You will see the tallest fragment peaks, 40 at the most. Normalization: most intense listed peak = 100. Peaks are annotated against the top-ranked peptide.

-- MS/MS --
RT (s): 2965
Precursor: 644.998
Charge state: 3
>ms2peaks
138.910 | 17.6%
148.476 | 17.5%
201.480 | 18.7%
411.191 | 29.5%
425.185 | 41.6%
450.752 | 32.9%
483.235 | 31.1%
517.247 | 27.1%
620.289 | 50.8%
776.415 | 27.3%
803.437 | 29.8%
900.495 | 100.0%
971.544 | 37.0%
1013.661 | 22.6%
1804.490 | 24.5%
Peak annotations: 803.44 -> y7; 900.50 -> y8 +P; 450.75 -> y8++; 971.54 -> y9 +A; 483.24 -> b4; 425.19 -> b7++ +DNH; 517.25 -> b9++ +LA; 620.29 -> int. PRDNH
Proposed peptide: [+57.0215]-GDPRDNHLAPGQQTTLR
Conf.: very weak, 20%
Other contenders: GDPRDNH[+57.0215]LAPGQQTTLR, very weak, 10%
Same sequence; the site is what is uncertain.

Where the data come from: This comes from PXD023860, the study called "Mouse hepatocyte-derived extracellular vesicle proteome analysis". The sample was taken from Mus musculus. Conditions of this sample: strain: AML12; material: extracellular vesicles from hepatocyte conditioned medium; genotype: wild type; medium: serum-free medium; time: 48 h conditioning; extract: ultracentrifugation EV pellet. Protein cleavage by trypsin. Spectra were acquired on Q Exactive.